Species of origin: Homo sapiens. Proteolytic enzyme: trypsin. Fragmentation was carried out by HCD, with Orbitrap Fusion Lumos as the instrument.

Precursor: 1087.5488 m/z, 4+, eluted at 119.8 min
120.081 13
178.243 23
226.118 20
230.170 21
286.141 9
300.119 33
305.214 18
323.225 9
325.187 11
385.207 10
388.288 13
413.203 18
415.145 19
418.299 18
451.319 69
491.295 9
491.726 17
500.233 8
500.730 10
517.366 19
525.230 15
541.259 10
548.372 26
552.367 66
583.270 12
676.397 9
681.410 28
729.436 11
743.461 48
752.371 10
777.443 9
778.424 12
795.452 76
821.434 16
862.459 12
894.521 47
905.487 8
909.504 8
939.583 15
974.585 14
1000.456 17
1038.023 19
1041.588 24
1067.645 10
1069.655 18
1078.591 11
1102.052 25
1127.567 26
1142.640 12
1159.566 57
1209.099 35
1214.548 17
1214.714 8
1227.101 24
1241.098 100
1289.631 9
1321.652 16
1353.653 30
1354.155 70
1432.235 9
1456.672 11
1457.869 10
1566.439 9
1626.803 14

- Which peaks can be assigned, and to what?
  - 451.319: y1 +K(tmtpro)
- 552.367: y2 +T
- 681.410: y3 +E
- 795.452: y4 +N
- 894.521: y5 +V
- 1041.588: y6 +F
- 1142.640: y7 +T
- 821.434: y12++
- 491.295: b1 +(tmtpro)-W
- 752.371: b3 +TC(cam)
- 1000.456: b5 +M(ox)T
- 1214.548: b7 +VD
- 1456.672: b9 +LE
- 1038.023: b12++ +ADK(tmtpro)
- 1102.052: b13++ +Q
- 1159.566: b14++ +D
- 1241.098: b15++ +Y
- 1289.631: b16++ +P
- 1353.653: b17++ +Q
- 777.443: y4-H2O
- 778.424: y4-NH3
- 226.118: int PQ
- 300.119: int PSD
- 413.203: int PSDL
- 500.233: int PSDLS
- 525.230: int PQPSD
- 676.397: int DK(tmtpro)Q
- 120.081: imm F
- 305.214: tag ion
- 1354.155: b17++ iso1

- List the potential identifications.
  (tmtpro)-WTC(cam)M(ox)TVDLEADK(tmtpro)QDYPQPSDLSTFVNETK(tmtpro)
Probability: 0.99

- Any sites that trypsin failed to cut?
  Count: 1. Location: after K12.

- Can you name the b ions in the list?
  b1, b3, b5, b7, b9, b12, b13, b14, b15, b16 and b17.

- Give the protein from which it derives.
  Transforming acidic coiled-coil-containing protein 2 (TACC2, O95359), residues 2481 to 2509.